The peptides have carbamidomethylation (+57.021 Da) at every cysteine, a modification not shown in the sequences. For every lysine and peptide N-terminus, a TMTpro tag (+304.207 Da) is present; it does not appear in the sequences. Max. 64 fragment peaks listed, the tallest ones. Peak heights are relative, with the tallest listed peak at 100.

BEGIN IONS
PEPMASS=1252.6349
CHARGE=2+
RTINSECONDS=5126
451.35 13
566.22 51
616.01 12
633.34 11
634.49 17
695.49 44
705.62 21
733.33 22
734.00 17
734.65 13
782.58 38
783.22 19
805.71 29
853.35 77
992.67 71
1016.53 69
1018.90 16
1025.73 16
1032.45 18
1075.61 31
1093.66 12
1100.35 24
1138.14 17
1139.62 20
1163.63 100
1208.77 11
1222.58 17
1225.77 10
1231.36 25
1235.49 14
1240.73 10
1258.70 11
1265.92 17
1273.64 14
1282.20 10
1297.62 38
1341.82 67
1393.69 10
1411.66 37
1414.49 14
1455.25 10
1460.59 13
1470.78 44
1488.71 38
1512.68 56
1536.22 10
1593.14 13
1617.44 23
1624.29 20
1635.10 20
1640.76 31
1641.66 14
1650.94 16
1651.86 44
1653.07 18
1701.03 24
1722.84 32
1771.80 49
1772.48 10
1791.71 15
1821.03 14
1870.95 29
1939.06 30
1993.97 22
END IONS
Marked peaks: 451.35 [y1 +K], 566.22 [y2 +D], 695.49 [y3 +E], 782.58 [y4 +S], 853.35 [y5 +A], 1016.53 [y6 +Y], 1163.63 [y7 +F], 1411.66 [y9 +FT], 1512.68 [y10 +T], 1640.76 [y11 +Q], 1771.80 [y12 +M], 1870.95 [y13 +V], 634.49 [b4], 733.33 [b5 +V], 992.67 [b7 +MQ], 1093.66 [b8 +T], 1240.73 [b9 +F], 1341.82 [b10 +T], 1488.71 [b11 +F], 1651.86 [b12 +Y], 1722.84 [b13 +A], 1939.06 [b15 +SE], 1393.69 [y9-H2O], 1075.61 [b8-H2O], 1222.58 [b9-H2O], 1470.78 [b11-H2O], 1641.66 [y11 M+1]
Sequence: AGSNVMQTFTFYASEDK (prob. 99%)
Theoretical neutral mass: 2503.2550 Da; Precursor error: +0.1 ppm; Matched intensity: 63%; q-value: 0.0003; Precursor neutral mass: 2503.255 Da

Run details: Sample source (organism): Mus musculus. Experimental condition: material: liver; mixed channels: liver from 8 mouse strains (129S1/SvImJ, A/J, C57BL/6J, CAST/EiJ, NOD/ShiLtJ, NZO/HlLtJ, PWK/PhJ, WSB/EiJ). Digested with trypsin. Fragmentation was carried out by CID, with Orbitrap Eclipse as the instrument. Fragments were measured at unit resolution, so match them within 0.5 m/z.